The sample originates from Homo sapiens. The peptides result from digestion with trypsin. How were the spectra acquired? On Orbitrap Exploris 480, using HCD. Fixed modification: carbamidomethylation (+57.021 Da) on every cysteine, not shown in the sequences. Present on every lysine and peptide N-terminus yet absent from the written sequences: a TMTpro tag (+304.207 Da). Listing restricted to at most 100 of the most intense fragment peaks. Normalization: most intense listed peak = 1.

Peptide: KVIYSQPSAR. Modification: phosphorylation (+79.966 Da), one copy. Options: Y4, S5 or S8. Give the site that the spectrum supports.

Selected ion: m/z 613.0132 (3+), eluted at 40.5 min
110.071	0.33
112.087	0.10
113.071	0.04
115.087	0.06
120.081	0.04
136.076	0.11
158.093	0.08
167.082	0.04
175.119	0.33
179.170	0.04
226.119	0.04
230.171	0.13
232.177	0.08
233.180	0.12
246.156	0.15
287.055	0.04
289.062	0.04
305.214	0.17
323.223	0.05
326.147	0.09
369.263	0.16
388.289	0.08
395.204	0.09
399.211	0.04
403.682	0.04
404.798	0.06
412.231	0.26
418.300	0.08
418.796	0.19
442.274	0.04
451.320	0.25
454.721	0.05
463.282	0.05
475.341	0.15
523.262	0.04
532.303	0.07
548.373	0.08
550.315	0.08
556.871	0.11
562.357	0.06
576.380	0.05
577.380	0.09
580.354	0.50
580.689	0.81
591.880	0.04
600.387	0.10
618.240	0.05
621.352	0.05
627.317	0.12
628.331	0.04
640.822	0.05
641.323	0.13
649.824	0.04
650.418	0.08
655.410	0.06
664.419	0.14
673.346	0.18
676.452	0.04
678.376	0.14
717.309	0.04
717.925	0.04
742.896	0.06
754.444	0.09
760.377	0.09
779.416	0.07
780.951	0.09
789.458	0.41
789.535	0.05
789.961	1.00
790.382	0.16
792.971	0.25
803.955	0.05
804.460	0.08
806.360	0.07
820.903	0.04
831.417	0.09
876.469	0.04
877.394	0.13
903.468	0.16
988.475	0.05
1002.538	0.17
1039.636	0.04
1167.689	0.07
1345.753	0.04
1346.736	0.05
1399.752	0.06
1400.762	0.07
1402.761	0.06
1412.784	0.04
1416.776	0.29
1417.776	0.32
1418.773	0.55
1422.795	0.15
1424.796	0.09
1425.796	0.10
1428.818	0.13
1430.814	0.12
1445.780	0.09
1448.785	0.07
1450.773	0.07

Site: S8. Peptide: KVIYSQPS(+79.97)AR. The ions b5++ at 600.387 and b6++ at 664.419 fit S8 and not S5. b4++ at 556.871, b5++ at 600.387 and b6++ at 664.419 can be explained by S8 but not by Y4.

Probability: 95%
Other candidates: KVIYS(+79.97)QPSAR (confidence 5%)
Peaks accounted for, assuming the first: p-H3PO4+++ iso1 580.689; p-H3PO4+++ 580.354; y1 175.119; y4-H3PO4 412.231; b2++ 418.796; tag ion 305.214; y9-H3PO4 1002.538; b1++ 369.263; y8-H3PO4 903.468; y7-H3PO4 790.382; b3++ 475.341; y2 246.156; b6++ 664.419; y6-H3PO4 627.317; imm. Y 136.076; b4++ 556.871; imm. R-NH3 112.087; b5++ 600.387; y1-NH3 158.093; b6-H2O++ 655.410; b5-NH3++ 591.880